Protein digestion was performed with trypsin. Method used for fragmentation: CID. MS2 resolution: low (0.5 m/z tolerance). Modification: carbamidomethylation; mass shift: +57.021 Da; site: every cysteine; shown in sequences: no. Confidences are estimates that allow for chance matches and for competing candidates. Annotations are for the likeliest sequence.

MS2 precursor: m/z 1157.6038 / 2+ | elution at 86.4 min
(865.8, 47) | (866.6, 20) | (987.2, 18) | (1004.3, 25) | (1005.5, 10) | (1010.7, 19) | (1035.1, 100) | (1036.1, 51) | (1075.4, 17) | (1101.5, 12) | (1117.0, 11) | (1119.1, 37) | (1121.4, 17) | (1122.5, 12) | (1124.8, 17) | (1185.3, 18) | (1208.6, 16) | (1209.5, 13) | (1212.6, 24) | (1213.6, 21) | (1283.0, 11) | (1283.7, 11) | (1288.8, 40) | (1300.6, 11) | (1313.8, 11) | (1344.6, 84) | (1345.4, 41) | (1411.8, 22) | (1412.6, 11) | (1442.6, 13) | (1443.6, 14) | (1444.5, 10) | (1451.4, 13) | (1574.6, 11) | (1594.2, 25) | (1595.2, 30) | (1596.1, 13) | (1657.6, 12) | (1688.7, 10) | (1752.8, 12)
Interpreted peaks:
y11: 1212.6
y12 +A: 1283.7
y13 +C: 1443.6
y14 +M: 1574.6
y15 +N: 1688.7
y19^2: 1035.1
b10: 1101.5
b15: 1657.6
b16-H2O: 1752.8
y11 13C: 1213.6
y13 13C: 1444.5
Call: MLPIGLNMCAPTDQDLIVLAK selected as M+1 (30%)
Measured neutral mass: 2313.193 Da (M+1 peak)